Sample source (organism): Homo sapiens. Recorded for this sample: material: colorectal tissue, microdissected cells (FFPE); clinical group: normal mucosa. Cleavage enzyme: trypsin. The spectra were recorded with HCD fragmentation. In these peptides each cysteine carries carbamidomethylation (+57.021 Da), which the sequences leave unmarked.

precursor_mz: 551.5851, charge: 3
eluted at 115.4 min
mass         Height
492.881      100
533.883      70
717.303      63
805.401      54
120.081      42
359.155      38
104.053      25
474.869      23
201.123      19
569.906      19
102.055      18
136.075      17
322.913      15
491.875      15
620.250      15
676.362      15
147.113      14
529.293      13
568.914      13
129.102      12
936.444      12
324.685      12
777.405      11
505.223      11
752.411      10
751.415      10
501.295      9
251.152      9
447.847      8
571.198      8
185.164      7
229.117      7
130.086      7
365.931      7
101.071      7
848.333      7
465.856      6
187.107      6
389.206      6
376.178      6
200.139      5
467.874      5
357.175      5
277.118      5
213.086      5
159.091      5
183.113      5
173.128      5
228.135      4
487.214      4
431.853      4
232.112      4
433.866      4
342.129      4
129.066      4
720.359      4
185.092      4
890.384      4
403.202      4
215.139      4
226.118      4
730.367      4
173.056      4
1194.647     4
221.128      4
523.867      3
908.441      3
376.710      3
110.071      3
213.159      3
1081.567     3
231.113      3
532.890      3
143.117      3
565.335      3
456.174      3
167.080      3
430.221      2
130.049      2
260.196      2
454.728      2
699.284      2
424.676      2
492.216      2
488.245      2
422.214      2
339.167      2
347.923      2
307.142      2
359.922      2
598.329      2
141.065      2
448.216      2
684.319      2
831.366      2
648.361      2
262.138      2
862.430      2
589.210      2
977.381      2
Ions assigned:
102.055	immonium E
104.053	immonium M
120.081	immonium F
129.102	y1-18
130.086	y1-17
147.113	y1
262.138	y2
342.129	internal PN(deam)E
359.155	y6^2
376.178	y3
403.202	b6^2
424.676	y7^2
430.221	b3
456.174	internal PN(deam)EN
487.214	y4-18
501.295	a4
505.223	y4
529.293	b4
571.198	internal PN(deam)END
620.250	y5
648.361	a5
676.362	b5
699.284	y6-18
717.303	y6
777.405	a6
805.401	b6
848.333	y7
908.441	a7
936.444	b7
977.381	y8
Sequence: LRCVFEMPN(deam)ENDK (almost certain)
Modified residues: deamidation on N9
Molecular formula: C69H109N19O24S2
Monoisotopic mass: 1651.7334 Da
Bonds covered: 10 of 12
Protein match: Vesicle-associated membrane protein-associated protein A (VAPA, Q9P0L0)
Location: 126-138
Organism: Homo sapiens
Residues the ladder does not order: L1-C3